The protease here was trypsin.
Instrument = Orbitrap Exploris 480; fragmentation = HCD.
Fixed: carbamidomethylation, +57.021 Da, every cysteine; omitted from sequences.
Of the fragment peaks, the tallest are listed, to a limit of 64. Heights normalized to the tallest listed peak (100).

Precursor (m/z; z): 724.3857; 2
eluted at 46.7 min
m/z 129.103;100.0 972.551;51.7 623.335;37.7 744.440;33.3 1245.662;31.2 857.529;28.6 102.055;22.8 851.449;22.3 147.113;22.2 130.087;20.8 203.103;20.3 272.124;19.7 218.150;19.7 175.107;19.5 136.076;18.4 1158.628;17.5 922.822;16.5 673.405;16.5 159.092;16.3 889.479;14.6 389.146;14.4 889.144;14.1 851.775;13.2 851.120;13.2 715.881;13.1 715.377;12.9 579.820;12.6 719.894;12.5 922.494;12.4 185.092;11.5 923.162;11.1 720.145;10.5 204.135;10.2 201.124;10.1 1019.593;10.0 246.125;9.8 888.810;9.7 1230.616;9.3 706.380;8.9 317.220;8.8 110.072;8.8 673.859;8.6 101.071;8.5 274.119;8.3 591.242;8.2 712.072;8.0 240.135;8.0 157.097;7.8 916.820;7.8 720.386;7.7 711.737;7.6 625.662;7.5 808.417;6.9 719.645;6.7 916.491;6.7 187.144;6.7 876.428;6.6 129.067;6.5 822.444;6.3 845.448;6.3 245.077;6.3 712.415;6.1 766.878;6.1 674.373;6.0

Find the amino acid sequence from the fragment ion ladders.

With a charge of 2+, the precursor at m/z 724.3857 amounts to 1446.757 Da as a neutral molecule.

Take water plus a proton (19.018) as the start and read the y series from the C-terminus:
y1 147.113: +128.095 = K
y2 218.150: +71.037 = A
y3 317.220: +99.070 = V
y? 673.405: +356.185 = a stretch of undetermined residues
y? 744.440: +71.035 = A
y? 857.529: +113.089 = L/I
y? 972.551: +115.022 = D
y? 1158.628: +186.077 = W
y? 1245.662: +87.034 = S
Delta (MH+ - last y): 202.10 = a gap consistent with T + T

Take a proton (1.007) as the start and read the b series from the N-terminus:
b2 203.103: +202.096 = a gap (could be A + M, or T + T, in either order)
b? 591.242: +388.139 = a stretch of undetermined residues
b? 1230.616: +639.374 = a stretch of undetermined residues
Delta (MH+ - H2O - last b): 199.14 = a gap (could be A + K, in either order)

Together the steps give [202.096 Da]SWDLA[356.185 Da]VAK, with each open stretch written as its mass. Any L could be I.

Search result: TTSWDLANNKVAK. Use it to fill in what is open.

The gap of 202.096 is TT, calculated 202.095.
The gap of 356.185 is NNK, calculated 356.181.
Peptide mass: 1446.747 Da (calculated).

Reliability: almost certain, 99%
Marked peaks: y1-H2O = 129.103, y9 = 972.551, y11 2+ = 623.335, y7 = 744.440, y11 = 1245.662, y8 = 857.529, y1 = 147.113, y1-NH3 = 130.087, b2 = 203.103, b3-H2O = 272.124, y2 = 218.150, a2 = 175.107, y10 = 1158.628, y6 = 673.405, imm W = 159.092, SWD internal = 389.146, prec-H2O 2+ 13C = 715.881, prec-H2O 2+ = 715.377, y10 2+ = 579.820, b2-H2O = 185.092, y2-NH3 = 201.124, SW-CO internal = 246.125, b11 = 1230.616, y3 = 317.220, y12 2+ = 673.859, SW internal = 274.119, b5 = 591.242